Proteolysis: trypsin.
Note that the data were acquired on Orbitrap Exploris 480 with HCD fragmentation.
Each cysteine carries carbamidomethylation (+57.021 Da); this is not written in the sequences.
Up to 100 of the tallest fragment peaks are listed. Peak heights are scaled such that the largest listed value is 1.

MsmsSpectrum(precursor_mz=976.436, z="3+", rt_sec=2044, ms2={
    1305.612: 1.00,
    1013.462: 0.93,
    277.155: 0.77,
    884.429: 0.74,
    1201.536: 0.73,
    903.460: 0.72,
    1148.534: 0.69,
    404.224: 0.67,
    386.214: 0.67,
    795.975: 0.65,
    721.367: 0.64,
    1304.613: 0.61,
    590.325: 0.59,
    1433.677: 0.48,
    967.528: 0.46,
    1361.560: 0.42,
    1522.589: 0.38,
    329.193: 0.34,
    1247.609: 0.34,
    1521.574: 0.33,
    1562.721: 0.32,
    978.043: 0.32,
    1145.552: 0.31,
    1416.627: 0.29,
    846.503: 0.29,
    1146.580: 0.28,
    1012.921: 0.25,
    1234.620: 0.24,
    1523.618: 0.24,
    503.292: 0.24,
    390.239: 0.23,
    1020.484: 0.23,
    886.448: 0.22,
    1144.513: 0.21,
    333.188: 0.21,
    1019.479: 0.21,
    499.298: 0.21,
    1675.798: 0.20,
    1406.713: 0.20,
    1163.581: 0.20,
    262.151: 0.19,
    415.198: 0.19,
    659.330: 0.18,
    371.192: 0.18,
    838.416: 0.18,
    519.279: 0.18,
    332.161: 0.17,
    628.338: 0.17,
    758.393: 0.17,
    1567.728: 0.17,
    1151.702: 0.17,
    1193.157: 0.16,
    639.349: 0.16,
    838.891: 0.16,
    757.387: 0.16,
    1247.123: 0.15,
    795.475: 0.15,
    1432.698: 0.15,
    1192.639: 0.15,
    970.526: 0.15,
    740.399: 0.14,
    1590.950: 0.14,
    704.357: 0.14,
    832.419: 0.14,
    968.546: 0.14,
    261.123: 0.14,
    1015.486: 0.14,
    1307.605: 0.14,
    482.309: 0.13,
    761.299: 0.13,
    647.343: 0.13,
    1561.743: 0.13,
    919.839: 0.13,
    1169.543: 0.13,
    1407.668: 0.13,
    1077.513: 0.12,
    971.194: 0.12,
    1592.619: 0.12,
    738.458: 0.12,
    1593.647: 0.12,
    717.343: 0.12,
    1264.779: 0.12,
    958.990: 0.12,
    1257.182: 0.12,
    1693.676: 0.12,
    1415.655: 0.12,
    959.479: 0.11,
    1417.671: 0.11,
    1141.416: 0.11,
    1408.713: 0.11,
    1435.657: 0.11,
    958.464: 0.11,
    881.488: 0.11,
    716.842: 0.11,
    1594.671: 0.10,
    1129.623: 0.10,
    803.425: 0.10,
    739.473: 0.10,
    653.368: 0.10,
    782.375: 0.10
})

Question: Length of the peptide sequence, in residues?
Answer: The peptide has 25 residues.

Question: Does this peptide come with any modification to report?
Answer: No reportable modification.

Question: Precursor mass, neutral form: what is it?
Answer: It is 2926.286 Da, since (m/z − 1.00728) × 3 gives that value.

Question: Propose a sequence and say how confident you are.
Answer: KYSLFTYPYATACCGMEYMSVAASR
Confidence: 99%

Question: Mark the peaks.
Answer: y2 = 262.15; int(PYA) = 332.16; y3 = 333.19; y4-H2O = 386.21; y4 = 404.22; y5 = 503.29; y6 = 590.33; b5 = 639.35; b11-H2O²⁺ = 659.33; y7 = 721.37; b6 = 740.40; y13²⁺ = 761.30; y8 = 884.43; b7 = 903.46; y18²⁺ = 1012.92; y9 = 1013.46; y10 = 1144.51; b9-H2O = 1145.55; b9 = 1163.58; y11 = 1201.54; b10 = 1234.62; y12 = 1361.56; b12 = 1406.71; y14 = 1592.62; y15 = 1693.68
Likely also present: YLLEQGVEDFEELGPGR/2 at m/z 975.98, with b2 = 277.16; y3 = 329.19; b3 = 390.24; y5 = 499.30; b4 = 519.28; y6 = 628.34; b5 = 647.34; b6 = 704.36; y7 = 757.39; b7 = 803.43; y9 = 1019.48; y12 = 1304.61